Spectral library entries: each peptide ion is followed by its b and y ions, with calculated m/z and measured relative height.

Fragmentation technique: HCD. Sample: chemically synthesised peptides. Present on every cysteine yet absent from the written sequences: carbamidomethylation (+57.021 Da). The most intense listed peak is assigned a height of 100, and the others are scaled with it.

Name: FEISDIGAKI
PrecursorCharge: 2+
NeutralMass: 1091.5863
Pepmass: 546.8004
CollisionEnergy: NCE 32
mass_to_charge: [132.102,260.197,277.118,331.234,388.255,390.202,408.745,477.234,501.340,592.261,616.366,703.398,816.483,833.404,945.525]
ab: [2,27,100,8,27,5,1,1,30,3,13,63,88,1,22]
annotation: ["y1","y2","b2","y3","y4","b3","y8²⁺","b4","y5","b5","y6","y7","y8","b8","y9"]

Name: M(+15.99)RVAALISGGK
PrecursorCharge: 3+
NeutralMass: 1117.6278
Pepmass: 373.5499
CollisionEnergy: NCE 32
mass_to_charge: [131.081,147.113,174.598,202.110,204.134,231.140,237.628,261.156,273.147,287.682,304.144,348.188,403.212,461.272,474.249,545.286,574.356,645.393,658.370]
ab: [6,28,1,1,27,1,2,40,2,1,4,100,8,34,26,68,6,1,38]
annotation: ["y3²⁺","y1","y4²⁺","b3²⁺","y2","y5²⁺","b4²⁺","y3","b5²⁺","y6²⁺","b2","y4","b3","y5","b4","b5","y6","y7","b6"]

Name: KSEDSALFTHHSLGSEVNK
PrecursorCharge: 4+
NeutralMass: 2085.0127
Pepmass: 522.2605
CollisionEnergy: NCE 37
mass_to_charge: [131.081,147.113,173.092,216.134,245.137,261.156,345.177,360.224,460.204,485.241,485.751,489.267,490.256,504.248,547.236,554.281,576.299,604.805,618.273,627.299,633.320,678.339,731.357,734.881,746.404,770.399,833.436,970.495,1116.532]
ab: [5,62,9,7,5,86,17,24,35,8,27,6,7,12,38,35,17,28,100,6,58,42,31,16,20,6,49,46,5]
annotation: ["y2²⁺","y1","b3²⁺","b2","y4²⁺","y2","b3","y3","b4","b13³⁺","y9²⁺","y4","y13³⁺","b14³⁺","b5","y10²⁺","y5","y11²⁺","b6","b11²⁺","y6","y12²⁺","b7","y13²⁺","y7","y14²⁺","y8","y9","b10"]

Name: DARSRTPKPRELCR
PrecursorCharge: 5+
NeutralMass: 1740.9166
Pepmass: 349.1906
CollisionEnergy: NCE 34
mass_to_charge: [168.078,175.119,187.071,196.107,224.620,229.789,262.140,277.482,293.656,304.839,320.180,335.150,337.189,343.172,344.180,352.531,367.192,389.223,392.707,415.719,430.204,432.237,448.234,456.754,467.258,479.766,519.291,528.293,577.276,578.816,586.306]
ab: [1,8,1,1,1,1,1,4,15,1,1,6,1,1,10,1,7,1,2,100,1,2,3,2,1,2,1,2,5,1,1]
annotation: ["y2²⁺","y1","b2","b5³⁺","y3²⁺","b6³⁺","b7³⁺","y6³⁺","b5²⁺","b8³⁺","y7³⁺","y2","b9³⁺","b3","b6²⁺","y8³⁺","y5²⁺","b10³⁺","b7²⁺","y6²⁺","b4","b11³⁺","y3","b8²⁺","y11³⁺","y7²⁺","y12³⁺","y8²⁺","y4","y9²⁺","b5"]

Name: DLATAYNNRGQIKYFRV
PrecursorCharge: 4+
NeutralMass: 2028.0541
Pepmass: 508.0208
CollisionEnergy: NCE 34
mass_to_charge: [118.086,229.118,274.187,300.155,356.711,413.253,421.256,465.593,505.793,519.948,543.627,577.309,583.843,584.319,600.988,640.865,697.886,712.414,779.418,814.936,825.498,865.460,1010.578]
ab: [22,67,4,9,6,3,11,2,2,14,20,13,4,45,7,15,64,22,100,95,6,16,4]
annotation: ["y1","b2","y2","b3","y5²⁺","y6²⁺","y3","y11³⁺","y8²⁺","y12³⁺","y13³⁺","y14³⁺","y9²⁺","y4","y15³⁺","y10²⁺","y11²⁺","y5","y12²⁺","y13²⁺","y6","y14²⁺","y8"]

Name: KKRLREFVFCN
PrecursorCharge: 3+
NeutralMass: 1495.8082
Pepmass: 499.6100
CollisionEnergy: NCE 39
mass_to_charge: [129.102,133.061,293.091,341.745,406.267,413.298,479.801,529.335,602.869,682.885,1057.663]
ab: [40,99,21,8,25,3,51,100,87,9,2]
annotation: ["b2²⁺","y1","y2","b5²⁺","b6²⁺","b3","b7²⁺","b8²⁺","b9²⁺","b10²⁺","b8"]

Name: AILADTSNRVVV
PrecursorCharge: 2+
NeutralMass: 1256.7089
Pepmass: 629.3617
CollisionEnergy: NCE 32
mass_to_charge: [118.086,185.128,217.155,298.213,316.223,369.250,471.754,472.324,480.759,484.277,521.288,537.301,585.324,586.367,673.399,774.447,889.474,942.500,960.511,1041.569,1073.595,1140.637,1186.679]
ab: [4,100,13,43,1,7,11,2,1,2,1,1,1,5,13,28,45,11,53,9,33,2,1]
annotation: ["y1","b2","y2","b3","y3","b4","b9²⁺","y4","y9²⁺","b5","b10²⁺","y10²⁺","b6","y5","y6","y7","y8","b9","y9","b10","y10","b11","y11"]

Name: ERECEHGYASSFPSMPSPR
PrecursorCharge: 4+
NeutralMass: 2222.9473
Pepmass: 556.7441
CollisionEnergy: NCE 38
mass_to_charge: [175.119,228.632,272.172,286.151,300.121,359.204,386.195,407.165,421.167,449.677,456.257,531.209,566.727,587.297,610.243,653.759,674.329,704.267,771.382,841.326,898.347]
ab: [25,12,15,3,2,11,3,13,17,47,100,35,31,15,8,10,26,10,17,7,8]
annotation: ["y1","y4²⁺","y2","b2","b7³⁺","y3","y7²⁺","b10³⁺","b6²⁺","b7²⁺","y4","b8²⁺","b9²⁺","y5","b10²⁺","b11²⁺","y6","b5","y7","b6","b7"]

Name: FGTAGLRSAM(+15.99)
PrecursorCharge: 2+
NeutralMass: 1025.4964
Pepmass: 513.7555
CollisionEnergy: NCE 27
mass_to_charge: [166.053,205.097,237.090,306.145,324.122,325.668,361.187,377.182,411.711,434.203,440.221,480.223,593.308,650.329,703.389,721.366,790.421,822.414,861.458,879.435]
ab: [21,25,4,22,3,1,6,4,9,1,3,16,16,100,4,58,2,24,17,34]
annotation: ["y1","b2","y2","b3","y3","y6²⁺","y7²⁺","b4","y8²⁺","b5","y9²⁺","y4","y5","y6","b7","y7","b8","y8","b9","y9"]

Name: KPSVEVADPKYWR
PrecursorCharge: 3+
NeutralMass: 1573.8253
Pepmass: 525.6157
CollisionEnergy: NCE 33
mass_to_charge: [157.097,175.119,226.155,271.153,313.187,326.682,361.198,375.208,412.255,432.722,468.240,517.775,524.262,541.298,582.296,631.830,640.366,652.357,675.346,711.404,723.872,749.409,826.430,864.436,935.473,1034.542,1163.584,1262.653,1349.685]
ab: [1,9,13,1,1,5,5,100,2,1,1,2,41,4,3,3,6,29,5,3,12,19,29,3,6,3,2,1,1]
annotation: ["b3²⁺","y1","b2","b5²⁺","b3","y4²⁺","y2","y5²⁺","b4","y6²⁺","y7²⁺","y8²⁺","y3","b5","y9²⁺","y10²⁺","b6","y4","y11²⁺","b7","y12²⁺","y5","b8","y6","y7","y8","y9","y10","y11"]

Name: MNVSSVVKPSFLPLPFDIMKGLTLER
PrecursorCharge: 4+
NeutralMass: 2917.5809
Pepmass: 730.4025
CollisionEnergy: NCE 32
mass_to_charge: [175.119,246.091,304.162,345.159,408.751,417.246,432.191,471.758,473.927,474.271,518.293,530.813,543.973,581.667,588.326,618.292,631.377,645.350,659.701,661.860,688.399,692.052,693.876,710.387,717.360,734.750,750.418,766.929,815.455,829.806,858.817,871.997,891.840,915.497,929.992,945.531,947.534,989.048,1037.574,1060.618,1101.621,1175.645,1176.608,1322.714,1419.766,1629.903]
ab: [18,62,4,19,9,19,4,2,5,10,8,6,4,4,7,7,7,5,4,5,51,7,3,100,6,9,5,9,65,5,19,10,12,6,4,12,14,6,28,8,4,7,5,5,18,9]
annotation: ["y1","b2","y2","b3","y7²⁺","y3","b4","b9²⁺","y12³⁺","y8²⁺","y4","y9²⁺","y14³⁺","y15³⁺","y10²⁺","b6","y5","b12²⁺","y17³⁺","y11²⁺","y6","y18³⁺","b13²⁺","y12²⁺","b7","y19³⁺","b14²⁺","y13²⁺","y14²⁺","y22³⁺","y23³⁺","y15²⁺","y24³⁺","b25³⁺","b17²⁺","y16²⁺","y8","y17²⁺","y18²⁺","y9","y19²⁺","y10","b11","y11","y12","y14"]

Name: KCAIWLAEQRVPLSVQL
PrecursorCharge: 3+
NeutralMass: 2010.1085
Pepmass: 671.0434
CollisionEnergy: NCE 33
mass_to_charge: [132.102,260.160,289.133,330.170,359.229,360.170,386.712,422.231,446.261,473.254,628.832,656.398,659.333,678.366,726.893,769.938,772.417,783.435,826.951,843.455,876.485,940.514,972.497,1039.626,1256.657,1355.725]
ab: [48,51,14,4,5,11,5,3,4,31,61,10,38,100,15,14,31,47,86,11,25,12,8,2,3,4]
annotation: ["y1","y2","b2","b5²⁺","y3","b3","b6²⁺","b7²⁺","y4","b4","b10²⁺","y6","b5","b11²⁺","b12²⁺","y13²⁺","b6","b13²⁺","b14²⁺","b7","b15²⁺","b16²⁺","b8","y9","b10","b11"]

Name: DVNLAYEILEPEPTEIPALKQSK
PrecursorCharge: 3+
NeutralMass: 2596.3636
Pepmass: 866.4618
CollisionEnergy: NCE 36
mass_to_charge: [147.113,215.103,234.145,329.146,362.203,386.240,442.230,442.782,490.298,513.267,557.827,603.382,606.353,674.420,676.330,719.401,771.472,783.922,805.373,840.464,884.556,918.457,961.528,1013.599,1078.578,1114.647,1211.699,1437.795]
ab: [8,38,6,100,8,7,36,2,12,16,2,7,42,3,4,31,83,3,5,5,12,2,3,4,2,2,19,14]
annotation: ["y1","b2","y2","b3","y3","y7²⁺","b4","y8²⁺","y4","b5","y10²⁺","y5","y11²⁺","y6","b6","y13²⁺","y7","y14²⁺","b7","y15²⁺","y8","b8","y17²⁺","y9","y19²⁺","y10","y11","y13"]

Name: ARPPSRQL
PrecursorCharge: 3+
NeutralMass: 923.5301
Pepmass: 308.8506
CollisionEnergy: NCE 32
mass_to_charge: [132.102,228.146,325.198,333.196,416.262,503.294,600.346]
ab: [20,100,67,27,21,62,28]
annotation: ["y1","b2","b3","b6²⁺","y3","y4","y5"]